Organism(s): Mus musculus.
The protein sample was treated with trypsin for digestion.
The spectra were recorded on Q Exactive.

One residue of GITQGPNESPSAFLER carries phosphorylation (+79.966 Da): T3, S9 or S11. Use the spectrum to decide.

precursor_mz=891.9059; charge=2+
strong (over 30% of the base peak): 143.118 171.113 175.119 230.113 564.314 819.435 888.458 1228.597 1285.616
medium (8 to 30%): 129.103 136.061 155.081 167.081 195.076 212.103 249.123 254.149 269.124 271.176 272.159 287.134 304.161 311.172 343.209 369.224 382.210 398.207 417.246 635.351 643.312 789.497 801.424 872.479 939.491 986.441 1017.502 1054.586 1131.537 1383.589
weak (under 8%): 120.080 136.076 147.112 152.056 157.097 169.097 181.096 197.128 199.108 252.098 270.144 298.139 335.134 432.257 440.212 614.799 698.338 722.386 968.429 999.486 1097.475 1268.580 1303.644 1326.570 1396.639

S9, not S11, is consistent with y6 at 722.386 and y7 at 819.435. The modification must be on S9, not on T3, to fit b3 at 272.159, y8 at 986.441 and y12 at 1383.589. The position is S9, as in GITQGPNES[+79.9663]PSAFLER.

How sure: confident
Fragment annotation: 175.119 (y1), 304.161 (y2), 417.246 (y3), 564.314 (y4), 635.351 (y5), 722.386 (y6), 819.435 (y7), 986.441 (y8), 1326.570 (y11), 1383.589 (y12), 171.113 (b2), 272.159 (b3), 287.134 (y2-17), 801.424 (y7-18), 888.458 (y8-98), 968.429 (y8-18), 1017.502 (y9-98), 1097.475 (y9-18), 1131.537 (y10-98), 1228.597 (y11-98), 614.799 (y11-98^2), 1285.616 (y12-98), 643.312 (y12-98^2), 254.149 (b3-18), 382.210 (b4-18), 440.212 (b5-17), 1268.580 (b13-98), 143.118 (a2), 155.081 (int. GP), 212.103 (int. PN), 230.113 (int. TQ), 269.124 (int. GPN), 120.080 (imm. F)